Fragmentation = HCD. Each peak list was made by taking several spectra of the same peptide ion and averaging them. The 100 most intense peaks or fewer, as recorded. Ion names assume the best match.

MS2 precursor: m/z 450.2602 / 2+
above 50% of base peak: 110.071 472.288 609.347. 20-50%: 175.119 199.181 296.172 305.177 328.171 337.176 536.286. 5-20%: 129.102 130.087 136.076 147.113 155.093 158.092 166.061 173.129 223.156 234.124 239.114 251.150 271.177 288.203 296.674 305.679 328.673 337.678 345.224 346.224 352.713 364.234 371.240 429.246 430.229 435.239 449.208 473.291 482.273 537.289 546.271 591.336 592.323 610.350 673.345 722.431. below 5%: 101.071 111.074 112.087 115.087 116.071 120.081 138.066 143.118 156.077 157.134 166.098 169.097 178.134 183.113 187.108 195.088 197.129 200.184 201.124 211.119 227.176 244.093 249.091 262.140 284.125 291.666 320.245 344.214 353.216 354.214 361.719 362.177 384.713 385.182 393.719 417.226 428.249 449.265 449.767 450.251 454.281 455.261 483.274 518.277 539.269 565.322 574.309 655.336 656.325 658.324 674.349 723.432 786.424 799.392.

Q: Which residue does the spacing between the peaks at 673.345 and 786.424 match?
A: Observed 113.079, residue mass 113.084, matched to leucine or isoleucine (L/I).

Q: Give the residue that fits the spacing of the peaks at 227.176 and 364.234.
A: The separation is 137.058, consistent with histidine (H) at residue mass 137.059.

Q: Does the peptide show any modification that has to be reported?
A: Reportable modification: yes; oxidation on M5.

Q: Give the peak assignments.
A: 110.071 = imm. H, 111.074 = imm. H iso1, 112.087 = imm. R-NH3, 158.092 = y1-NH3, 175.119 = y1, 199.181 = a2, 200.184 = a2 iso1, 227.176 = b2, 271.177 = y2-NH3, 288.203 = y2, 305.177 = y5-CH4SO^2+, 305.679 = y5-CH4SO^2+ iso1, 328.171 = y5-H2O^2+, 328.673 = y5-H2O^2+ iso1, 337.176 = y5^2+, 337.678 = y5^2+ iso1, 361.719 = y6-CH4SO^2+, 362.177 = internal TM(ox)L, 364.234 = b3, 371.240 = y3-CH4SO, 384.713 = y6-H2O^2+, 393.719 = y6^2+, 417.226 = y3-H2O, 435.239 = y3, 472.288 = y4-CH4SO, 473.291 = y4-CH4SO iso1, 518.277 = y4-H2O, 536.286 = y4, 537.289 = y4 iso1, 609.347 = y5-CH4SO, 610.350 = y5-CH4SO iso1, 655.336 = y5-H2O, 656.325 = y5-NH3, 673.345 = y5, 674.349 = y5 iso1, 722.431 = y6-CH4SO, 723.432 = y6-CH4SO iso1, 786.424 = y6

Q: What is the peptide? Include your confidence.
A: LLHTM(ox)LR
Chance of being right: 99%

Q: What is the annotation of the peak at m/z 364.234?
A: m/z 364.234 represents b3, namely the first 3 residues (LLH), charge 1+.

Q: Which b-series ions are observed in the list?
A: b2 and b3.

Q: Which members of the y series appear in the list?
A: y1, y2, y3, y4, y5 and y6.